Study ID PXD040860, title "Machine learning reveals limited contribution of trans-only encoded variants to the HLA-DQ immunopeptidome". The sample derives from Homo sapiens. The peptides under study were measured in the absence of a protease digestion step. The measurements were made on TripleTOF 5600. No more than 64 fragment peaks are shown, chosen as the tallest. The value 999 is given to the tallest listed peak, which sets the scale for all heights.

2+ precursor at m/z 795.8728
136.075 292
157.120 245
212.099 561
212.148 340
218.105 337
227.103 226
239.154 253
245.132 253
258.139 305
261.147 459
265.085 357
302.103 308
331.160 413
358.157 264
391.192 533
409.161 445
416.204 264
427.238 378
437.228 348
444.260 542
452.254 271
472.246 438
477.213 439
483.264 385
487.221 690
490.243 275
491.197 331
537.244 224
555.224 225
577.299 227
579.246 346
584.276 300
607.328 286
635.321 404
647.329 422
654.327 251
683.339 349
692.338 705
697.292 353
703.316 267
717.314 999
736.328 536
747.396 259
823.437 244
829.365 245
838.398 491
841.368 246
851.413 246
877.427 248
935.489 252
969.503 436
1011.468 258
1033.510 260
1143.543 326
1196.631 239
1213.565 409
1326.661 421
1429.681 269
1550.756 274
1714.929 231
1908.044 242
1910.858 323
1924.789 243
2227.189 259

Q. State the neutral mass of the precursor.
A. In daltons, 1589.731, from (m/z − 1.00728) × 2.

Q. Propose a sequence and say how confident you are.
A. IYNMIGYPNFIMD
Estimated confidence: firm, 99%
Other contenders: none in contention

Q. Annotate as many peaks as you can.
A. 692.34 is b6; 736.33 is y6; 391.19 is b3; 1326.66 is b11; 1213.57 is b10; 635.32 is b5; 265.09 is y2; 136.08 is Y immonium; 607.33 is a5

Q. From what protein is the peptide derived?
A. Endothelin-converting enzyme 1 (ECE1, P42892), residues 500 to 512.

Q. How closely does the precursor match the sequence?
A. theoretical_mz=795.8702; error=+3.3 ppm.